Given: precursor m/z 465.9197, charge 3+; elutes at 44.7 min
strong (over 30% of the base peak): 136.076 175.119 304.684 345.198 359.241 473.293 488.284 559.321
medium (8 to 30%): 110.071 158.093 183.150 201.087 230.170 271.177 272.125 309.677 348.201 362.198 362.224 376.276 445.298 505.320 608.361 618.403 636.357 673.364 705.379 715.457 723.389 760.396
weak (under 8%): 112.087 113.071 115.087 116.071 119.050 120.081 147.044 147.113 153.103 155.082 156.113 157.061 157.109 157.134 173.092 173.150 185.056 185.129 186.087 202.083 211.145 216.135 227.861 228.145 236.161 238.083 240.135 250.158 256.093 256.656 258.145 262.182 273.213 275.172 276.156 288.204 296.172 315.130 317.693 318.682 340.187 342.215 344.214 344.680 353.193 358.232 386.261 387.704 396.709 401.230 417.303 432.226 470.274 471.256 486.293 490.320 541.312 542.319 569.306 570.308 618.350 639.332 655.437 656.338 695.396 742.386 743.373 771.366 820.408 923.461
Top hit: DK[TMT6plex]YSNAEALR (almost certain, 99%)
Mods: a TMT 6/10/11-plex tag on K2
Elemental formula: C57[13C]4H99N16[15N]O20
Theoretical neutral mass: 1394.7357 Da
Matched intensity: 64%
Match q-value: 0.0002
Peak assignments: 112.087 (imm. R-NH3); 136.076 (imm. Y); 157.109 (y1-H2O); 157.134 (internal AL-CO); 158.093 (y1-NH3); 173.092 (internal AE-CO); 175.119 (y1); 185.129 (internal AL); 186.087 (internal NA); 201.087 (internal AE); 202.083 (internal SN); 228.145 (b2-H2O++); 230.170 (cleaved tag); 271.177 (y2-NH3); 272.125 (internal AEA); 288.204 (y2); 309.677 (b3-H2O++); 315.130 (internal NAE); 318.682 (b3++); 342.215 (y3-NH3); 353.193 (b4-H2O++); 359.241 (y3); 362.198 (b4++); 445.298 (a2); 470.274 (y4-H2O); 471.256 (y4-NH3); 473.293 (b2); 488.284 (y4); 541.312 (y5-H2O); 559.321 (y5); 608.361 (a3); 618.350 (b3-H2O); 636.357 (b3); 656.338 (y6-NH3); 673.364 (y6); 695.396 (a4); 705.379 (b4-H2O); 723.389 (b4); 742.386 (y7-H2O); 743.373 (y7-NH3); 760.396 (y7); 820.408 (b5-NH3); 923.461 (y8)

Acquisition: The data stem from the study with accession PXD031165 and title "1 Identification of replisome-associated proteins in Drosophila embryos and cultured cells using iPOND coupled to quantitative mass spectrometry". The sample is from Drosophila melanogaster. The sample: extract: iPOND streptavidin pull-down of EdU-labelled nascent chromatin; multiplexed conditions: EdU pulse and thymidine chase replicates. The protein sample was treated with trypsin for digestion. How were the ions fragmented? By HCD.